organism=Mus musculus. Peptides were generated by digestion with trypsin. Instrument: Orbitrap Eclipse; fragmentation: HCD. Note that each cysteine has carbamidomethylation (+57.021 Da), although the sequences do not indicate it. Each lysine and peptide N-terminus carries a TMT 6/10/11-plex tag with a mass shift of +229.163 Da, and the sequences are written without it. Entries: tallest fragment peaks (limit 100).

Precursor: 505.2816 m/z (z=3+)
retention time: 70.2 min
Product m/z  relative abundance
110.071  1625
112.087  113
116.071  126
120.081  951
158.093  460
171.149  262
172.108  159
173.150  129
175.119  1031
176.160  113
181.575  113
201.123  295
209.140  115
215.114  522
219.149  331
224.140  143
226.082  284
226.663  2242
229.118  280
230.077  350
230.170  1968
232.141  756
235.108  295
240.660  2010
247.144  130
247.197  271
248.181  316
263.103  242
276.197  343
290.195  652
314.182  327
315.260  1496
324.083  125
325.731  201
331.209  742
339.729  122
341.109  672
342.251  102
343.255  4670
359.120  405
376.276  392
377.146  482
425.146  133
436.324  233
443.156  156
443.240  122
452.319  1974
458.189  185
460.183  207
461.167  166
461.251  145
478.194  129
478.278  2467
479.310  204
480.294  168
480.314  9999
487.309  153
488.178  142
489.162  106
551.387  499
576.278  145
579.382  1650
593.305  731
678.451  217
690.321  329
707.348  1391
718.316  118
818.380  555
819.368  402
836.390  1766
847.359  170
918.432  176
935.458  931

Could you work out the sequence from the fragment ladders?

The neutral mass is 1512.823 Da for the 3+ precursor at m/z 505.2816.

Reading the y ions from the C-terminus, with water plus a proton (19.018) as the start:
y1 175.119: +156.101 = R
y2 232.141: +57.022 = G
y3 331.209: +99.068 = V
y4 478.278: +147.069 = F
y5 593.305: +115.027 = D
y6 707.348: +114.043 = N
y7 836.390: +129.042 = E
y8 935.458: +99.068 = V
The whole peptide (MH+) lies 578.37 above the last y ion, matching a gap that this step does not resolve

b series, N-terminal end first, starting from the mass of a proton (1.007):
b1 343.255: +342.248 = L/I with the terminal +229.16
b2 480.314: +137.059 = H
b3 579.382: +99.068 = V
b4 678.451: +99.069 = V

Peptide: LHVVENDFVGR | calculated mass: 1512.825 Da. The ladders do not distinguish L from I.

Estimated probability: 99%
Peak labels:
* 110.071 = Imm-H
* 112.087 = Imm-R-NH3
* 120.081 = Imm-F
* 158.093 = y1-NH3
* 175.119 = y1
* 201.123 = int. VE-CO
* 215.114 = y2-NH3
* 219.149 = int. FV-CO
* 229.118 = int. VE
* 230.077 = int. ND
* 230.170 = whole tag
* 232.141 = y2
* 235.108 = int. DF-CO
* 240.660 = b2^2
* 247.144 = int. FV
* 263.103 = int. DF
* 290.195 = b3^2
* 314.182 = y3-NH3
* 315.260 = a1
* 331.209 = y3
* 339.729 = b4^2
* 341.109 = int. END-H2O
* 343.255 = b1
* 359.120 = int. END
* 377.146 = int. NDF
* 452.319 = a2
* 458.189 = int. VEND
* 461.251 = y4-NH3
* 478.278 = y4
* 480.314 = b2
* 551.387 = a3
* 576.278 = y5-NH3
* 579.382 = b3
* 593.305 = y5
* 678.451 = b4
* 690.321 = y6-NH3
* 707.348 = y6
* 818.380 = y7-H2O
* 819.368 = y7-NH3
* 836.390 = y7
* 918.432 = y8-NH3
* 935.458 = y8